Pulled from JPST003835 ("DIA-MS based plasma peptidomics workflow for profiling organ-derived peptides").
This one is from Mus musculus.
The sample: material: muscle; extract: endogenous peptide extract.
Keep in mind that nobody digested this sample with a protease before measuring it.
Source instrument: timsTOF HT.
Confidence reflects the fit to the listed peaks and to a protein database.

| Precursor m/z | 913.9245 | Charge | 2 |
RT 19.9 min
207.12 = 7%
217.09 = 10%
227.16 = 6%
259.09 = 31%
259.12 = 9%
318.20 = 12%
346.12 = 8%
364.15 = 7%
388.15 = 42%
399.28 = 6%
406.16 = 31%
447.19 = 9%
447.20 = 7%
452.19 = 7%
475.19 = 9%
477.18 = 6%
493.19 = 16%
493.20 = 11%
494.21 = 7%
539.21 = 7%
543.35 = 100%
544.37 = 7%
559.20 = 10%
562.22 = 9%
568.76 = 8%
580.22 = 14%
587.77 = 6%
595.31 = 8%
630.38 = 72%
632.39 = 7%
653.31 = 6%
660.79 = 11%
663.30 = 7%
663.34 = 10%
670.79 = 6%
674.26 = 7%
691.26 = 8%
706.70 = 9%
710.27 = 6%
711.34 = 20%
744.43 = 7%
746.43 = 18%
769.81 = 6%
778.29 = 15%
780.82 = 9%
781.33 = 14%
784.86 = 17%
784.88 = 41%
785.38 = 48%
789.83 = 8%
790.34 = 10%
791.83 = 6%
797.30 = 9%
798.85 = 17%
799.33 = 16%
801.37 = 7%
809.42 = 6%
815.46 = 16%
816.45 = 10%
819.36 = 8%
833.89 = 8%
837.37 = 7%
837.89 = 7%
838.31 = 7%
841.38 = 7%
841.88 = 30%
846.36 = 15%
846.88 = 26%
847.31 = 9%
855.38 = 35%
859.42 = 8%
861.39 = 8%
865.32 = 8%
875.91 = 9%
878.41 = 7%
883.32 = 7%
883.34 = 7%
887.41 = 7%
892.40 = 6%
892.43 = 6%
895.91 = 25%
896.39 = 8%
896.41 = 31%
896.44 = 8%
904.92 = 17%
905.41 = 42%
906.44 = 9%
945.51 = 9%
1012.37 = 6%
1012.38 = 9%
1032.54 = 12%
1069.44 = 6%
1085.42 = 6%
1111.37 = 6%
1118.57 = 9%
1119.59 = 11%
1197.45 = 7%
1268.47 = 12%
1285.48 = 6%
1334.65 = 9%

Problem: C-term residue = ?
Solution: V (valine).

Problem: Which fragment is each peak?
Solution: y3 +SIV 318.20, y5 +PK 543.35, y6 +S 630.38, y7 +N 744.43, y8 +A 815.46, y11 +SSE 1118.57, y13 +SE 1334.65, y14²⁺ +S 711.34, y15²⁺ +F 784.88, b2 +EE 259.09, b3 +F 406.16, b4 +S 493.19, b5 +S 580.22, b8 +ESS 883.32, b9 +E 1012.37, b11 +AN 1197.45, b15²⁺ 798.85, b16²⁺ +I 855.38, b3-H2O 388.15, b4-H2O 475.19, b5-H2O 562.22, b6-H2O 691.26, b7-H2O 778.29, b8-H2O 865.32, b15-H2O²⁺ 789.83, b15-NH3²⁺ 790.34, b16-H2O²⁺ 846.36, b16-NH3²⁺ 846.88, precursor-H2O²⁺ 904.92, precursor-NH3²⁺ 905.41, int. EFS 364.15, y15²⁺+i 785.38

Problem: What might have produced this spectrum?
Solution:
1) EEFSSESSEANSPKSIV (prob. 99%)

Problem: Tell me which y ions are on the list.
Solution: y3, y5, y6, y7, y8, y11, y13, y14 and y15.

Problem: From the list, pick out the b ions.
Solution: b2, b3, b4, b5, b8, b9, b11, b15 and b16.

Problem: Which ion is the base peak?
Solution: The ion y5 accounts for m/z 543.35: the last 5 residues (PKSIV), charge 1+.